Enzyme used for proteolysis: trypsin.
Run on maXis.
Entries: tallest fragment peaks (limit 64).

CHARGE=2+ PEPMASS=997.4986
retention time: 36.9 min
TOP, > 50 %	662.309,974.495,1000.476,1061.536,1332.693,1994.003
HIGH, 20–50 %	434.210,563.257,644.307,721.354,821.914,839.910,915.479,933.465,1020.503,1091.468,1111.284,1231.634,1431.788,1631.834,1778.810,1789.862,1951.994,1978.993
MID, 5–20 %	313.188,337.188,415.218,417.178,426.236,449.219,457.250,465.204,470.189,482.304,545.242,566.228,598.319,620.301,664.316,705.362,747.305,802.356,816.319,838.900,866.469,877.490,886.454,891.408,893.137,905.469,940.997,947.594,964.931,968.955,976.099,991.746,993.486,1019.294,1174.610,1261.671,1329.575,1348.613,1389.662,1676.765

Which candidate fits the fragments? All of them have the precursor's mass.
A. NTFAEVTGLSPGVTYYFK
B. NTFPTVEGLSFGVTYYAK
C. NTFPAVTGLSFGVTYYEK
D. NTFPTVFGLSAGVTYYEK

The answer is A, NTFAEVTGLSPGVTYYFK. Counting the matched b and y ions gives 14 for A, 1 for B, 1 for C and 1 for D.

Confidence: 99%
Annotated peaks: 1994.003 -> precursor | 1332.693 -> y12 | 662.309 -> b6 | 1061.536 -> y9 | 974.495 -> y8 | 434.210 -> b4 | 563.257 -> b5 | 933.465 -> b9 | 1231.634 -> y11 | 644.307 -> b6-H2O | 721.354 -> y5 | 1631.834 -> y15 | 1020.503 -> b10 | 620.301 -> y4 | 1174.610 -> y10 | 905.469 -> a9 | 545.242 -> b5-H2O | 457.250 -> y3 | 417.178 -> b4-NH3